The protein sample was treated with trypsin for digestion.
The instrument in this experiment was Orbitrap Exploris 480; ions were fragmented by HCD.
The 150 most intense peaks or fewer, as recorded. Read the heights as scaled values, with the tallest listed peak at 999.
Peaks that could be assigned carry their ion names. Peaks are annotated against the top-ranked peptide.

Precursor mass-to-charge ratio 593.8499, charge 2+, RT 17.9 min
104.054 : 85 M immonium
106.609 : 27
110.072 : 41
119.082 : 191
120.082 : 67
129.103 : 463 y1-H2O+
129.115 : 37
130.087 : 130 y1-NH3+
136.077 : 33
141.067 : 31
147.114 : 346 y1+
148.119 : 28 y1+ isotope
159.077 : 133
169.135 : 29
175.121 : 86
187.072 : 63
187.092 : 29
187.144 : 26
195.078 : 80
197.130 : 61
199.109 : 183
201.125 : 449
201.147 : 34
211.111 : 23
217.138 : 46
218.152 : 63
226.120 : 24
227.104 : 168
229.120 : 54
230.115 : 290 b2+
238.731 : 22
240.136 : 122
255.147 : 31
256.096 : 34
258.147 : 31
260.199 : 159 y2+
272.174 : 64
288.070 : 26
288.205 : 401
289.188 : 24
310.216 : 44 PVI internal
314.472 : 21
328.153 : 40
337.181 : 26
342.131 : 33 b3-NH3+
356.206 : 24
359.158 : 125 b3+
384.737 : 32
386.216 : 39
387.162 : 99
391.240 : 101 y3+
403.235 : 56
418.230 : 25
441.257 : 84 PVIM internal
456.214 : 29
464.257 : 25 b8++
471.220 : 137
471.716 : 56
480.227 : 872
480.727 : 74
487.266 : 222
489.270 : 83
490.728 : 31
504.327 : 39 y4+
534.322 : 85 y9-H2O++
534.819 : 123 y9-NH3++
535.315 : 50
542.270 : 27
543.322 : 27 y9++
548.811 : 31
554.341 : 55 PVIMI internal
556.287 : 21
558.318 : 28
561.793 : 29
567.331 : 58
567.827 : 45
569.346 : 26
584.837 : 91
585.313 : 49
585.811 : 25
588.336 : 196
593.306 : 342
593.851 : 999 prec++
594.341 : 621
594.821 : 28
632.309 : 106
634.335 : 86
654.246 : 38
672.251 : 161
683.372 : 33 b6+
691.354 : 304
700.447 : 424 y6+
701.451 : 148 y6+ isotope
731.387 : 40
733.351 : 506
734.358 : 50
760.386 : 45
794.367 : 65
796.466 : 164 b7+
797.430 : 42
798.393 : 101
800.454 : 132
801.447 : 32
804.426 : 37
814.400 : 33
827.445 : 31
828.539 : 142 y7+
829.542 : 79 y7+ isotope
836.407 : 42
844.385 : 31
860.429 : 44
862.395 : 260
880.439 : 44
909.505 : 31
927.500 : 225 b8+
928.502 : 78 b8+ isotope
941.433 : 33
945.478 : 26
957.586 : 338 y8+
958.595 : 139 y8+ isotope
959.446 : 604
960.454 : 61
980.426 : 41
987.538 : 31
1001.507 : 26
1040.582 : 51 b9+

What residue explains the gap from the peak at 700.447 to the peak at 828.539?
The two peaks differ by 128.092; this matches lysine (K), residue mass 128.095.

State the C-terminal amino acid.
K (lysine).

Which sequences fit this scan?
TQEKPVIMIK (99%)

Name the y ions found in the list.
y1, y2, y3, y4, y6, y7, y8 and y9.

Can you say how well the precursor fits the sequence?
With a calculated m/z of 593.8468, the error comes to +5.2 ppm.

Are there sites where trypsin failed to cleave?
No site was missed.